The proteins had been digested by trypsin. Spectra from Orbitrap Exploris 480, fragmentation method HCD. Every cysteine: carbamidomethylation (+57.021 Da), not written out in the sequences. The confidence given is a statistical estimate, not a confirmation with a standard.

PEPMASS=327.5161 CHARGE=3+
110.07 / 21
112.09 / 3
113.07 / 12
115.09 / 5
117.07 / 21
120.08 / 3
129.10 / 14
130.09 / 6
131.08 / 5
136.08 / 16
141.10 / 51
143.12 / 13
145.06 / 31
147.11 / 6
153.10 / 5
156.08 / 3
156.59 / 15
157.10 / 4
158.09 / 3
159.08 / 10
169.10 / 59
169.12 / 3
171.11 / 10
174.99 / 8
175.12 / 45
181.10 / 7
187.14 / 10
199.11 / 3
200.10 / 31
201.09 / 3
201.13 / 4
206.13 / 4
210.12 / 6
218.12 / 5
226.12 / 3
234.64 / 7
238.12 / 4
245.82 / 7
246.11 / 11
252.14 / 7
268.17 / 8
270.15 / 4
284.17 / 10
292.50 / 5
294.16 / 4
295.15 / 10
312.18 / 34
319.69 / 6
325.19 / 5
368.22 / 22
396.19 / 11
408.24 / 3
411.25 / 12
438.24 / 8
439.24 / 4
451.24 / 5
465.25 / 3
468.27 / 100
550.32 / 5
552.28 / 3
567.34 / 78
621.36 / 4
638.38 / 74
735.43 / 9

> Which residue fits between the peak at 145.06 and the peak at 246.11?
The spacing of 101.05 matches threonine (T), whose residue mass is 101.05.

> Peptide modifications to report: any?
Negative.

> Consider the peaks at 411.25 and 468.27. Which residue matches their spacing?
The separation is 57.02, consistent with glycine (G) at residue mass 57.02.

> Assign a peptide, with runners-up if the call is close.
SGTPAVGVHR
Estimated probability: 0.99
Other possibilities: nothing close

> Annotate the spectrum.
110.07 = H immonium; 112.09 = R-NH3 immonium; 117.07 = a2; 129.10 = int VG-CO; 131.08 = int GT-CO; 141.10 = int PA-CO; 143.12 = int AV-CO; 145.06 = b2; 156.59 = y2++; 157.10 = int VG; 158.09 = y1-NH3; 159.08 = int GT; 169.10 = int PA; 171.11 = int AV; 175.12 = y1; 181.10 = int TP-H2O; 199.11 = int TP; 206.13 = y3++; 218.12 = a3; 234.64 = y4++; 245.82 = y7+++; 246.11 = b3; 268.17 = int PAV; 270.15 = int TPA; 284.17 = y5++; 295.15 = y2-NH3; 312.18 = y2; 319.69 = y6++; 325.19 = int PAVG; 368.22 = y7++; 396.19 = b5-H2O; 411.25 = y3; 451.24 = y4-NH3; 468.27 = y4; 550.32 = y5-NH3; 552.28 = b7-H2O; 567.34 = y5; 621.36 = y6-NH3; 638.38 = y6; 735.43 = y7